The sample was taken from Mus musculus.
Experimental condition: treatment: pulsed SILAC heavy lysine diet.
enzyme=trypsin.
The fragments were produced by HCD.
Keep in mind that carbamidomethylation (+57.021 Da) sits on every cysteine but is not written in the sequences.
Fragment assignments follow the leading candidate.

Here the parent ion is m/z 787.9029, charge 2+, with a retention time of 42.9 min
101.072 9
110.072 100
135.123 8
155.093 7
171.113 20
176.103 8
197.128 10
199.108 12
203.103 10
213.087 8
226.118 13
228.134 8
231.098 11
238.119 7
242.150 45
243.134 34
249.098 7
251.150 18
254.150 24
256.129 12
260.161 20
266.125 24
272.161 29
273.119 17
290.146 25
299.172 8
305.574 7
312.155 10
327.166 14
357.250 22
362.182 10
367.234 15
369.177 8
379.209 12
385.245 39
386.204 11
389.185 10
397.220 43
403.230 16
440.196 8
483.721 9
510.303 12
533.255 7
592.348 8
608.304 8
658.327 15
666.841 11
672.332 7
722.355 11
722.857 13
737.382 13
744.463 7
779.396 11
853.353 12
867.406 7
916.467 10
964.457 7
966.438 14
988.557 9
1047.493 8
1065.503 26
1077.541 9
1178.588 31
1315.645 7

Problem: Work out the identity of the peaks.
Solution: [(260.161, "y2 +QL"), (397.220, "y3 +H"), (510.303, "y4 +L"), (988.557, "y8"), (737.382, "y13++"), (199.108, "b2 +TP"), (256.129, "b3 +G"), (327.166, "b4 +A"), (853.353, "b8"), (966.438, "b9 +L"), (483.721, "b9++"), (1065.503, "b10 +V"), (533.255, "b10++"), (1178.588, "b11 +L"), (1315.645, "b12 +H"), (658.327, "b12++"), (722.355, "b13++ +Q"), (242.150, "y2-H2O"), (243.134, "y2-NH3"), (379.209, "y3-H2O"), (592.348, "y5-NH3"), (238.119, "b3-H2O"), (440.196, "b5-H2O"), (1047.493, "b10-H2O"), (171.113, "a2"), (228.134, "a3"), (299.172, "a4"), (779.396, "precursor-NH3++"), (226.118, "internal PGA"), (251.150, "internal LH"), (266.125, "internal HQ"), (101.072, "Imm-Q"), (110.072, "Imm-H"), (722.857, "b13++ isotope")]

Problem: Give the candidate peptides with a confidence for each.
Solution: TPGAMEHELVLHQL 99%

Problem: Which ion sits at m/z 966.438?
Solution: At m/z 966.438 the ion is b9, which denotes the first 9 residues (TPGAMEHEL), charge 1+.